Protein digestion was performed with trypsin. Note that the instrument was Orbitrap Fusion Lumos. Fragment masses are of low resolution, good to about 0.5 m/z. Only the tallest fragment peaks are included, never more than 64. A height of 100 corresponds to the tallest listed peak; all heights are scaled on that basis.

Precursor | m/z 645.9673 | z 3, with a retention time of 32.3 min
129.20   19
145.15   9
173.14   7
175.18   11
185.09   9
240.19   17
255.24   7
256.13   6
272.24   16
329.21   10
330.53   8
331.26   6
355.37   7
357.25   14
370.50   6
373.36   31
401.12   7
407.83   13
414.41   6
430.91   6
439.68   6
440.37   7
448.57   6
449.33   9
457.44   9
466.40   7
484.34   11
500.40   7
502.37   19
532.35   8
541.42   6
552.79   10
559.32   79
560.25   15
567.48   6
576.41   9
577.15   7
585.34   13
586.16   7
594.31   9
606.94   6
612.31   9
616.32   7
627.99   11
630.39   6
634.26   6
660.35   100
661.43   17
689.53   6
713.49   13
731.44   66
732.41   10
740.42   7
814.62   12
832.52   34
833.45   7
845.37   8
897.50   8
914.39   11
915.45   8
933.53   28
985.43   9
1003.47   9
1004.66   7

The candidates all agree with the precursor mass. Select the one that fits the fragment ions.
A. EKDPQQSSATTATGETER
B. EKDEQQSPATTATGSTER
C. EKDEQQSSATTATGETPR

Option C.

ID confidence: firm
Peak assignments: 175.18 is y1 +R | 272.24 is y2 +P | 373.36 is y3 +T | 559.32 is y5 +GE | 660.35 is y6 +T | 731.44 is y7 +A | 832.52 is y8 +T | 933.53 is y9 +T | 630.39 is b5 | 845.37 is b7 +QS | 1003.47 is b9 +SA | 552.79 is b10^2+ +T | 689.53 is b13^2+ +TAT | 255.24 is y2-17 | 541.42 is y5-18 | 713.49 is y7-18 | 240.19 is b2-18 | 612.31 is b5-18 | 740.42 is b6-18 | 914.39 is b8-18 | 594.31 is b11-18^2+ | 484.34 is y4-18 or b4-18 | 560.25 is y5 iso1 | 661.43 is y6 iso1 | 732.41 is y7 iso1 | 833.45 is y8 iso1